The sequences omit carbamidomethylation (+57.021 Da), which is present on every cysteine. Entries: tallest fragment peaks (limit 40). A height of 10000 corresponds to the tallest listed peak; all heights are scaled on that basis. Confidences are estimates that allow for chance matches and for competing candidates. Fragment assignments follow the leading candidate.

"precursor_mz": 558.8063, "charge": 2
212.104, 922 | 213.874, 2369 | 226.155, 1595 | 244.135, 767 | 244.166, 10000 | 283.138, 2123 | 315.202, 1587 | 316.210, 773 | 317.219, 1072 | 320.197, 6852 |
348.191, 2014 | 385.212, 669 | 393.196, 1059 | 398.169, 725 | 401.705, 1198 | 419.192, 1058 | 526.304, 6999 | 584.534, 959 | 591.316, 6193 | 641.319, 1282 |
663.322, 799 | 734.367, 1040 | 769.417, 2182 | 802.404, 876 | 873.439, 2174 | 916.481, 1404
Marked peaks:
ion	m/z
int(PN)	212.104
y2-18	226.155
y2	244.166
int(PNA)	283.138
y3	315.202
a2	320.197
b2	348.191
y7^2	385.212
b6-17^2	393.196
b6^2	401.705
y5	526.304
b4	591.316
y6	641.319
y7	769.417
b6	802.404
b7	873.439
y8	916.481
Peptide call: K(+72.02)FKDPNAPK
Certainty: medium, 75%
Observed mass: 1115.598 Da

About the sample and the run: The sample was obtained from Homo sapiens. The sample: strain: HepG2; material: cells; health: hepatoblastoma; genotype: SIRT1 knockout; extract: lysine lactylation peptide enrichment (pan anti-Kla). Proteins were digested with trypsin. Spectra were acquired by HCD fragmentation; the instrument was Q Exactive HF.